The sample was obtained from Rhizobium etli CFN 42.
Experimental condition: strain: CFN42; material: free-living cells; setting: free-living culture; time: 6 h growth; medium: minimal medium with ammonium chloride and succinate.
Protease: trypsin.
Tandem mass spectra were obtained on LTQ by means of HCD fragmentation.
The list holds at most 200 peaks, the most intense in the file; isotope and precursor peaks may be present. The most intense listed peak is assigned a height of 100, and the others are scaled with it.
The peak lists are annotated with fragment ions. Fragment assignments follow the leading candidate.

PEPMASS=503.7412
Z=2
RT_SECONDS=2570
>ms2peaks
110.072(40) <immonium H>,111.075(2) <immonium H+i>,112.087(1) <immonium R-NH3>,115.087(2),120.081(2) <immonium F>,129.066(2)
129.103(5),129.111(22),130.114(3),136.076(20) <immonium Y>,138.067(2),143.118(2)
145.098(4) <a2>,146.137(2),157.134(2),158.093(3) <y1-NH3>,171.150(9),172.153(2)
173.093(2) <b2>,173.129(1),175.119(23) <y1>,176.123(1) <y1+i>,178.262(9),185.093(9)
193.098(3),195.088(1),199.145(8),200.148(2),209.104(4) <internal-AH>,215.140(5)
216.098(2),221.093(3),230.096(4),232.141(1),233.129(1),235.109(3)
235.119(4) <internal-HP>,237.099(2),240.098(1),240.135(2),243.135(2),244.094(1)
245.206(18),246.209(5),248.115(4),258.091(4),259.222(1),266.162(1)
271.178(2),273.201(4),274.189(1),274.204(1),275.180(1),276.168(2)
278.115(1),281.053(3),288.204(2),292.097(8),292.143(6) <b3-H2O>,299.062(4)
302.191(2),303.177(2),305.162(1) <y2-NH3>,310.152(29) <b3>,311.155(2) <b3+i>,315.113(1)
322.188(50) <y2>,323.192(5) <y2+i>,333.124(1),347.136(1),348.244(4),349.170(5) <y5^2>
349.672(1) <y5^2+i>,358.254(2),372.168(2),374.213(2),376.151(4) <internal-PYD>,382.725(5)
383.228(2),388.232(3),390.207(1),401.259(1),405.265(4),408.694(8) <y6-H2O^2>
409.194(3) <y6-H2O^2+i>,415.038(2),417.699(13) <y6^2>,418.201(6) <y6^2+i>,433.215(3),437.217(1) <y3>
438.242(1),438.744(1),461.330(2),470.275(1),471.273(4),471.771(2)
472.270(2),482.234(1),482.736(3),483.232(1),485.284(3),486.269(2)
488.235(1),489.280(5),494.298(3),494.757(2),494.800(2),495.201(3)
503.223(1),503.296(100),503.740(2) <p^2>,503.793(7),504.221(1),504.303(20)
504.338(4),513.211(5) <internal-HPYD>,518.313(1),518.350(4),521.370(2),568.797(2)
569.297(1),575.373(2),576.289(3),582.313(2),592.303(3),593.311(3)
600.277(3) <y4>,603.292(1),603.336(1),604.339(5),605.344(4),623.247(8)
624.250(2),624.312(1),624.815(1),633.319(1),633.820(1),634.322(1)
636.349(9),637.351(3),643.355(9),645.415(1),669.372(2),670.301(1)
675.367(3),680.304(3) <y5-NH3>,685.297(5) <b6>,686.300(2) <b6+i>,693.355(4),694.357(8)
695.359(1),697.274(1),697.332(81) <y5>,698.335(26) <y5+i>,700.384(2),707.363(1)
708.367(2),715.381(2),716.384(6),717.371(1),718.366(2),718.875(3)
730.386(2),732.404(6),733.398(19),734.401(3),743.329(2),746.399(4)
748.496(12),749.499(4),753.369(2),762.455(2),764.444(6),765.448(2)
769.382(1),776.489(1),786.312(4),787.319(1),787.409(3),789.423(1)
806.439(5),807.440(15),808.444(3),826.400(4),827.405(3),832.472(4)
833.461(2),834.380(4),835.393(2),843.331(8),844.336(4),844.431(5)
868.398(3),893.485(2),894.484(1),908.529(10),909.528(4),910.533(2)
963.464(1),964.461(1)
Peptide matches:
1. TAHPYDFR - 0.95
Formula: C46H63N13O13; Precursor mass error: +1.0 ppm; Share of listed intensity explained: 36%; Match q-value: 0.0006; From protein: Long-chain-fatty-acid--acyl-carrier protein ligase protein (aas, Q2KBF4); Species: Rhizobium etli; Neutral mass: 1005.468 Da
Likely also present: YGGSPIGNSR (2+, m/z 504.25): b2 221.093, b3 278.115, y4 433.215, y6 643.355, y7 730.386, y8 787.409, y9 844.431